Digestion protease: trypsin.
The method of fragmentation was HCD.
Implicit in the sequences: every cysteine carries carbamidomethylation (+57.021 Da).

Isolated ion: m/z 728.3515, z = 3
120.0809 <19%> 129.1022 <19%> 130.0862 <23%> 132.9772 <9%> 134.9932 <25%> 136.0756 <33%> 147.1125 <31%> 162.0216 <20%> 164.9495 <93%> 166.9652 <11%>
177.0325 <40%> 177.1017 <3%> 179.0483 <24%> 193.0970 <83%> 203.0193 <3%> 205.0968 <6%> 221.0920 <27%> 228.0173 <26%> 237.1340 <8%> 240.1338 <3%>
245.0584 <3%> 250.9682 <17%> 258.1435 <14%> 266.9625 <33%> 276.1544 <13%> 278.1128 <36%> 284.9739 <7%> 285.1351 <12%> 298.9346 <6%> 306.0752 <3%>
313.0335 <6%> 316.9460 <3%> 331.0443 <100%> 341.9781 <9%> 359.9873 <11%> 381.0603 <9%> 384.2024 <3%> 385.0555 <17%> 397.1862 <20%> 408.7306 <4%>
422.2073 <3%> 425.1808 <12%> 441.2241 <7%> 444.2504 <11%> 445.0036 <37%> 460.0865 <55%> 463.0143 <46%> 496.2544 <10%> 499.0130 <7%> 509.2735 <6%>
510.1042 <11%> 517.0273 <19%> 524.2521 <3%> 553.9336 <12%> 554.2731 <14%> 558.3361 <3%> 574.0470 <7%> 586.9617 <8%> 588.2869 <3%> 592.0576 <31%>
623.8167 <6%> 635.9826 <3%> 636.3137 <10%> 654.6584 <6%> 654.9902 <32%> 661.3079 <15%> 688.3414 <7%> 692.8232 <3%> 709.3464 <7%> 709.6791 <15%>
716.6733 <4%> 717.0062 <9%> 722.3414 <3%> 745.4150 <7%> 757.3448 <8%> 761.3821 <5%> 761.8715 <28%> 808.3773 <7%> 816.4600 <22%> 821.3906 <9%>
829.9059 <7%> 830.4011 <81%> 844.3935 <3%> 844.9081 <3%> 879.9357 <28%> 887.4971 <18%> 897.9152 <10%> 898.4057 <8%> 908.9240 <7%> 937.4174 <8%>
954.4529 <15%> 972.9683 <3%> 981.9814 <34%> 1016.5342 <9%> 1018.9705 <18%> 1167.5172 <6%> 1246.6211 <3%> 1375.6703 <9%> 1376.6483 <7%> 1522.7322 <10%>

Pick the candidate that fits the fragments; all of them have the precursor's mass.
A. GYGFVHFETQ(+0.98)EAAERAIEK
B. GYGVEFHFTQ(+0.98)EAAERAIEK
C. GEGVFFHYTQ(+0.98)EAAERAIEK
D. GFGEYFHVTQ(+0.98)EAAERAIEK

Option A, GYGFVHFETQ(+0.98)EAAERAIEK. The counts of b and y ions that match are 28 for A, 18 for B, 15 for C and 16 for D.

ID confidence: firm, 99%
Assigned peaks: 193.0970: a2, 830.4011: y14 2+, 278.1128: b3, 981.9814: y17 2+, 136.0756: imm. Y, 654.9902: y17 3+, 147.1125: y1, 761.8715: y13 2+, 879.9357: y15 2+, 221.0920: b2, 130.0862: y1-NH3, 816.4600: y7, 397.1862: a4, 120.0809: imm. F, 129.1022: y1-H2O, 1018.9705: b18 2+, 887.4971: y8, 954.4529: b17 2+, 661.3079: b6, 709.6791: y18 3+ iso1, 258.1435: y2-H2O, 276.1544: y2, 285.1351: internal-HF, 425.1808: b4, 444.2504: y8 2+, 897.9152: b16 2+, 496.2544: a5, 1522.7322: y13, 1016.5342: y9, 821.3906: y14-H2O 2+, 1375.6703: y12, 237.1340: internal-VH, 937.4174: b8, 441.2241: internal-GFVH, 688.3414: y12 2+, 709.3464: y18 3+, 808.3773: b7, 745.4150: y6, 623.8167: y11 2+, 205.0968: internal-GF, 1167.5172: b10, 408.7306: y7 2+, 972.9683: y17-H2O 2+, 1246.6211: y11, 177.1017: internal-GF-CO, 722.3414: precursor-H2O 3+, 524.2521: b5, 635.9826: y16 3+, 384.2024: internal-FVH